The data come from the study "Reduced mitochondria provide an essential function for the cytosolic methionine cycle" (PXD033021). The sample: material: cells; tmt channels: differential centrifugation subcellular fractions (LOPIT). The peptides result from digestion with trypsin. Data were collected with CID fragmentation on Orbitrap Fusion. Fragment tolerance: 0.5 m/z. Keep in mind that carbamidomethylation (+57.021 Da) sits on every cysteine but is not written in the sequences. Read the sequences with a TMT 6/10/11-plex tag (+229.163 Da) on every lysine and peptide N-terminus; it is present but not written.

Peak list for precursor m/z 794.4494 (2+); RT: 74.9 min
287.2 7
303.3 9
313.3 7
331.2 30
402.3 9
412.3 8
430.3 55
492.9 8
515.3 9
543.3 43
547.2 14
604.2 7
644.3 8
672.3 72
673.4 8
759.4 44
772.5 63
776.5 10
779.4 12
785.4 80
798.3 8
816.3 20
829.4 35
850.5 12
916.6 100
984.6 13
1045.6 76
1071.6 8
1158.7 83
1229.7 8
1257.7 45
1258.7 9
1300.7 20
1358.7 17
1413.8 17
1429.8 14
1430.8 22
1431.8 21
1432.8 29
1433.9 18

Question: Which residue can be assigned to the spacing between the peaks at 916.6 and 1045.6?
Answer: gap=129.0; residue=glutamate (E); residue mass=129.0

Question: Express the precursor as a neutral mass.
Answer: (m/z − 1.00728) × 2 = 1586.884 Da.

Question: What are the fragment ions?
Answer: 604.2 = y6+; 772.5 = y8+ +PA; 829.4 = y9+ +G; 916.6 = y10+ +S; 1045.6 = y11+ +E; 1158.7 = y12+ +I; 1257.7 = y13+ +V; 331.2 = b1+ +T; 543.3 = b3+ +VI; 672.3 = b4+ +E; 759.4 = b5+ +S; 816.3 = b6+ +G; 984.6 = b8+ +PA; 1071.6 = b9+ +S; 1229.7 = b11+ +SA; 1300.7 = b12+ +A; 1413.8 = b13+ +L; 798.3 = b6-H2O+; 303.3 = a1+; 402.3 = a2+; 515.3 = a3+; 412.3 = b2-H2O+ or y4-H2O+; 430.3 = y4+ or b2+; 785.4 = prec-H2O++; 673.4 = b4+ isotope; 1258.7 = y13+ isotope

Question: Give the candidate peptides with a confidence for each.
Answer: TVIESGPASSAALR
Probability correct: 0.99

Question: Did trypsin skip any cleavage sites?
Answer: None were missed.

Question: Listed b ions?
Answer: b1, b3, b4, b5, b6, b8, b9, b11, b12 and b13.

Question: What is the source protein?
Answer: Leucine-rich repeat-containing protein 16 (PAPYR_6474, A0ABQ8UF81), residues 322 to 335.